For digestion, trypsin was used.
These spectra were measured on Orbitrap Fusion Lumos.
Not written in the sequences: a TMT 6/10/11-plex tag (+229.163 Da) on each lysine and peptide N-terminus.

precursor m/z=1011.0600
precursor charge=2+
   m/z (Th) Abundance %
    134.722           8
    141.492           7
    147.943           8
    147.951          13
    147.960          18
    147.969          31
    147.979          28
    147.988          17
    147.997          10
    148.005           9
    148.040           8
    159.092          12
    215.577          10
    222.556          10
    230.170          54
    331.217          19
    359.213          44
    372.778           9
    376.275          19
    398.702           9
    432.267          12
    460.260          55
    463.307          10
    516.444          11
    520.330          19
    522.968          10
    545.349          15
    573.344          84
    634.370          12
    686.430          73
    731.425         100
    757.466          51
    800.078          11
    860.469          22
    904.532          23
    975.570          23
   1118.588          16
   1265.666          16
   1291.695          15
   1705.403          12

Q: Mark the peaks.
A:
ion	m/z
y_5	731.43
b_3	573.34
b_4	686.43
b_2	460.26
cleaved tag	230.17
b_5	757.47
b_1	359.21
b_6	904.53
b_7	975.57
y_6	860.47
y_1	376.28
y_3	520.33
a_1	331.22
a_3	545.35
y_4	634.37
imm(W)	159.09
a_2	432.27
y_2	463.31

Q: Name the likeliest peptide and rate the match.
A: ETIIAFAWEPNGSK
Chance of being right: 99%
Next best: none